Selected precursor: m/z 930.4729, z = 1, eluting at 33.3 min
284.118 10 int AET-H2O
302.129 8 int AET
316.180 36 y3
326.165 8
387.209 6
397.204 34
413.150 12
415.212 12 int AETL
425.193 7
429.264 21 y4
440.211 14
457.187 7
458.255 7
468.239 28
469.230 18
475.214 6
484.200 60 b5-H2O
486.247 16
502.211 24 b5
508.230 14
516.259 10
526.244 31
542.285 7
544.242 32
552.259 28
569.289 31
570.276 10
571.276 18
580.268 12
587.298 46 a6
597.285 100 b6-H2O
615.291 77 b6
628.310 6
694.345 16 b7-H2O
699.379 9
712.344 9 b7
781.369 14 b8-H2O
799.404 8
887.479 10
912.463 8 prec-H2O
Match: AEAETLPSL [more likely than not]; SSPETLPSL [less likely]
More than one peptide fits the precursor and some of the fragments.

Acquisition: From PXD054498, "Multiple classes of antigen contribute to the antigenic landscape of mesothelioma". This sample is of Homo sapiens origin. Sample details: material: pleural effusion cells; clinical group: epithelioid malignant pleural mesothelioma; extract: HLA class I peptides (W6/32 immunoprecipitation). Proteolytic digestion was not part of the sample preparation. Acquired on Bruker Daltonics timsTOF series.